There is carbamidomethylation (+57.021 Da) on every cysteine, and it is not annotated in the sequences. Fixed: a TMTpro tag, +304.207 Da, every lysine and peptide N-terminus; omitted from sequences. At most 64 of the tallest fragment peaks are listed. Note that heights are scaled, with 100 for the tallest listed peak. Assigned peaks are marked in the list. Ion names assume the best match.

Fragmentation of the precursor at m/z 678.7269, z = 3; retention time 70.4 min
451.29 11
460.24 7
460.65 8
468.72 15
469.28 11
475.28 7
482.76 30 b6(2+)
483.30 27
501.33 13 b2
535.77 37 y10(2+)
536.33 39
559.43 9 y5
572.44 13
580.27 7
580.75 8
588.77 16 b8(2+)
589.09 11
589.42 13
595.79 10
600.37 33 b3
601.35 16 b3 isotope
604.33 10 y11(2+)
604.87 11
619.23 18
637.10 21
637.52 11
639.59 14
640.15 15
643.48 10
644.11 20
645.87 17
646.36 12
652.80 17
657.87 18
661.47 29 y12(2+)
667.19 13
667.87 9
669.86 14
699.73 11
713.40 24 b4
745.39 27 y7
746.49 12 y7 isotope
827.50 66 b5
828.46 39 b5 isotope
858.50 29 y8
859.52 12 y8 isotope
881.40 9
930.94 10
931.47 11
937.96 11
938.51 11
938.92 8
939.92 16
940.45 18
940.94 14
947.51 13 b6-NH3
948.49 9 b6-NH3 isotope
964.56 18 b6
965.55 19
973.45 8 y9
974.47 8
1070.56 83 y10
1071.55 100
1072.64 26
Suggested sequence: PVVINHPDLGETIAVR
Posterior probability: 0.99
Matched intensity: 44%
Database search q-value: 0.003
Organism: Streptomyces formicae
Neutral mass: 2033.159 Da
Order taken from the database: P1-V2, G10-E11, T12-R16

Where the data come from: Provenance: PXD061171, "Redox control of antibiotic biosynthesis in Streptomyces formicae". Derived from Streptomyces formicae. Conditions of this sample: material: whole-cell biomass; medium: SFM agar; time: 5 days growth. Enzyme used for proteolysis: trypsin. Fragmentation: CID; instrument: Orbitrap Eclipse. Expect fragment mass errors of up to 0.5 m/z.